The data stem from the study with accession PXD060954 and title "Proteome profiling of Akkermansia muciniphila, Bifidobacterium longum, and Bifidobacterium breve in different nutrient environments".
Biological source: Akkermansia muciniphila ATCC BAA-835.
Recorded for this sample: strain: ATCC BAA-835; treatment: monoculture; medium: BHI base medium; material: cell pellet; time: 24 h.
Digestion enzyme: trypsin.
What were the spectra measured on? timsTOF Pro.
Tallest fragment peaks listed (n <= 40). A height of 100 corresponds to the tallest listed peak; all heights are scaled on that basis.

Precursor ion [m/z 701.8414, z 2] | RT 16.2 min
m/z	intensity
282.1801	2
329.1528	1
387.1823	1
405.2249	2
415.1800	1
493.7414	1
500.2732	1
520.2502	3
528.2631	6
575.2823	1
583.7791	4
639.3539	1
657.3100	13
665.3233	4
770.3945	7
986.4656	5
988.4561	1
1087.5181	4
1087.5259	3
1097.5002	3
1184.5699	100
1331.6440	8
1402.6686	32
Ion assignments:
405.2249  y3
520.2502  y4
657.3100  y5
770.3945  y6
986.4656  y8
493.7414  y8^2
1087.5181  y9
1184.5699  y10
1331.6440  y11
583.7791  y10-18^2
1402.6686  prec
415.1800  int. PTSE
528.2631  int. PTSEL
665.3233  int. PTSELH
Top candidate: AFPTSELHDMVR
Confidence: 99%
Modifications: none
Chemical formula: C61H95N17O19S
Share of listed intensity explained: 93%
Cleavages seen: 8 of 11
From protein: Tetratricopeptide TPR_2 repeat protein (Amuc_1240, B2URI0)
Residues: 369-380
Species: Akkermansia muciniphila
Stretches of unproven order: S5-E6, M10-R12